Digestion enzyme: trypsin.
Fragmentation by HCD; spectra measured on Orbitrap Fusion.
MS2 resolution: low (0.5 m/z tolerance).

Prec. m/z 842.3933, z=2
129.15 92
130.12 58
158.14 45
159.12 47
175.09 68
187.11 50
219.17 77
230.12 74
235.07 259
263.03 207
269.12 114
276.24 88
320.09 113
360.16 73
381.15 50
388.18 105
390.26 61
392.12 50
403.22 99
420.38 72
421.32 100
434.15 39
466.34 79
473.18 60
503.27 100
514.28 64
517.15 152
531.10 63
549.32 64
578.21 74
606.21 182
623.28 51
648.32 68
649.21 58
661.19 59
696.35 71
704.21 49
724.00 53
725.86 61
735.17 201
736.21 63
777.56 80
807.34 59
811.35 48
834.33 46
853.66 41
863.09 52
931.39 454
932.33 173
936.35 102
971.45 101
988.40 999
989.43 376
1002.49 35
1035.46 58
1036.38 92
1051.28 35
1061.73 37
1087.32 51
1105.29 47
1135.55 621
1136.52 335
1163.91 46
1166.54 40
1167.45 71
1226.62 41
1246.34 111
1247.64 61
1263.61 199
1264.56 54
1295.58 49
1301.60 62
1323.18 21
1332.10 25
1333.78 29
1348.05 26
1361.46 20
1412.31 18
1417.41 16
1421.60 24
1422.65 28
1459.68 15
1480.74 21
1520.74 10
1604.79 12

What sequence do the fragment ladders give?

Neutral mass 1682.772 Da (precursor m/z 842.3933, 2+).

The y-ion series, read from the C-terminus, with a start of 19.018 (water plus a proton):
y1 175.09: +156.07 = R
y2 276.24: +101.15 = T
y3 390.26: +114.02 = N
y4 503.27: +113.01 = L/I
y5 606.21: +102.94 = C
y7 834.33: +228.12 = a gap that fits D + L/I, or E + V, or M + P, or N + N (order open)
y8 931.39: +97.06 = P
y9 988.40: +57.01 = G
y10 1135.55: +147.15 = F
y11 1263.61: +128.06 = K/Q
y13 1421.60: +157.99 = a gap that fits A + S, or G + T (order open)
Spacing between the final y ion and MH+: 262.18 = a gap that fits D + F, or D + M(+15.99), or M + M, or V + Y (order open)

Starting from a proton (1.007), the b series reads from the N-terminus:
b2 263.03: +262.02 = a gap that fits D + F, or D + M(+15.99), or M + M, or V + Y (order open)
b3 320.09: +57.06 = G
b4 421.32: +101.23 = T
b5 549.32: +128.00 = K/Q
b6 696.35: +147.03 = F

From these steps alone: <262.02>GT(K/Q)FGP<228.12>CLNTR. I and L are not distinguished.

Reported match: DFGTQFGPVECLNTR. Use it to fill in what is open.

The gap of 262.02 is DF, calculated 262.095.
The gap of 228.12 is VE, calculated 228.111.
Peptide mass: 1682.772 Da (calculated).

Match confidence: 99%
Assigned peaks:
175.09 y1
276.24 y2
390.26 y3
503.27 y4
606.21 y5
834.33 y7
931.39 y8
466.34 y8++
988.40 y9
1135.55 y10
1263.61 y11
1421.60 y13
263.03 b2
320.09 b3
421.32 b4
549.32 b5
696.35 b6
158.14 y1-NH3
971.45 y9-NH3
403.22 b4-H2O
531.10 b5-H2O
235.07 a2
735.17 y6 or b7-H2O
932.33 y8 13C
989.43 y9 13C
1136.52 y10 13C
1264.56 y11 13C